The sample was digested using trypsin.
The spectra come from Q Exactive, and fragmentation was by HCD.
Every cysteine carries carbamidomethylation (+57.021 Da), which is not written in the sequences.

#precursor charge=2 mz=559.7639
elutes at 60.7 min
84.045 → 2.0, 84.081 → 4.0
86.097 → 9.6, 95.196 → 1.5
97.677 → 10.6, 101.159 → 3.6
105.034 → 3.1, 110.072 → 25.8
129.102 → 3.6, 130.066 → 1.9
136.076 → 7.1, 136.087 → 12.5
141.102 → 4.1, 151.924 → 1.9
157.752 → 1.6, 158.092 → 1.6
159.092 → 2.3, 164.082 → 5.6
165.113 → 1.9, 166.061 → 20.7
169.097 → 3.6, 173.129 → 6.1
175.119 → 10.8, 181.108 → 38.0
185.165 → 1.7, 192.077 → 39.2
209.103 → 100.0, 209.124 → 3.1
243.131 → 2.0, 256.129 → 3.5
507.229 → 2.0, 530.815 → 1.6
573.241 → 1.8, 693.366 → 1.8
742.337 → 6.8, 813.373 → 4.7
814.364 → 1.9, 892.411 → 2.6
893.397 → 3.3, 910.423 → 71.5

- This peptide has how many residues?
  Its length is 9 residues.

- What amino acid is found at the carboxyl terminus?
  R, arginine.

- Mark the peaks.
  y1	175.119
y5	742.337
y6	813.373
y7	910.423
b2	209.103
y1-NH3	158.092
y7-H2O	892.411
y7-NH3	893.397
a2	181.108
internal PA-CO	141.102
internal PA	169.097
internal PAS	256.129
imm(H)	110.072
imm(Y)	136.076
imm(W)	159.092

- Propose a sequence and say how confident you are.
  AHPASMWYR - confident, 99%